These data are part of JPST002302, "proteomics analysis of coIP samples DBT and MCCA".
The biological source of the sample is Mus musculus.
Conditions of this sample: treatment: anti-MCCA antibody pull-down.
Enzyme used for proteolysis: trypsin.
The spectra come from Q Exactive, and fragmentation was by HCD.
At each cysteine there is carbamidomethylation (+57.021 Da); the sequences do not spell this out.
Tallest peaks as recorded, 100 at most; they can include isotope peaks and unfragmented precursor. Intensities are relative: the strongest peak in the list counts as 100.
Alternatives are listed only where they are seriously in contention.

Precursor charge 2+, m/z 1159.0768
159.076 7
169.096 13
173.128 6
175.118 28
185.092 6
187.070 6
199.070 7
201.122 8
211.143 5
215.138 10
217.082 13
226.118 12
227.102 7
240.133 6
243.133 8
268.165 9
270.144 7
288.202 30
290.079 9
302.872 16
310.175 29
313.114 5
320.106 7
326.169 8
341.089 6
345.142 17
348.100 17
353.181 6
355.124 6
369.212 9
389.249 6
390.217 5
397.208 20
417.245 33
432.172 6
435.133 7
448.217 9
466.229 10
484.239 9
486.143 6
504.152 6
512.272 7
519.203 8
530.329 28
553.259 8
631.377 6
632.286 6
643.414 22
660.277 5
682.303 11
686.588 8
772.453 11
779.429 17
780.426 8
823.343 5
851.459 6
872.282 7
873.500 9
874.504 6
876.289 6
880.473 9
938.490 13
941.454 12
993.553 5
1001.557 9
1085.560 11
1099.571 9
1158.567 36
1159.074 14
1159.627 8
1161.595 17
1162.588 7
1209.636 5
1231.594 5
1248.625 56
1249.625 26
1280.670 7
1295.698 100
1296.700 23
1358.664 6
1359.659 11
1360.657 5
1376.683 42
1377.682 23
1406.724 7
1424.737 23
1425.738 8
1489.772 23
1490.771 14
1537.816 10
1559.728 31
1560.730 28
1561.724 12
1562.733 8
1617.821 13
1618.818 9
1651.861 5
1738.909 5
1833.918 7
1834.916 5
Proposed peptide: [Gln->pyro-Glu]-QVVSSSEQLQSCQTEIIELR - 90%
PTMs: cyclisation to pyroglutamate on the N-terminus; Formula: C96H161N27O37S; Calculated monoisotopic mass: 2316.1267 Da; Precursor mass error: +5.3 ppm; Order not fixed by the main ion series: Q1-V3, S6-E7
Assignments:
- 1248.625: y10
- 1376.683: y11
- 417.245: y3
- 288.202: y2
- 310.175: b3
- 530.329: y4
- 175.118: y1
- 1249.625: y10 isotope
- 1489.772: y12
- 1377.682: y11 isotope
- 643.414: y5
- 397.208: b4
- 345.142: internal SEQ
- 1161.595: y9
- 1490.771: y12 isotope
- 1159.074: precursor^2
- 217.082: internal SE
- 1617.821: y13
- 941.454: b9
- 1359.659: y11-NH3
- 682.303: b7-H2O
- 772.453: y6
- 466.229: b5-H2O
- 215.138: internal EI-CO
- 484.239: b5
- 1001.557: y8
- 369.212: a4
- 873.500: y7
- 1618.818: y13 isotope
- 553.259: b6-H2O
- 243.133: internal EI
- 1833.918: y15
- 199.070: internal SE-H2O
- 432.172: internal SSEQ
- 874.504: y7 isotope
- 1358.664: y11-H2O
- 1231.594: y10-NH3
- 1834.916: y15 isotope
- 1360.657: y11-NH3 isotope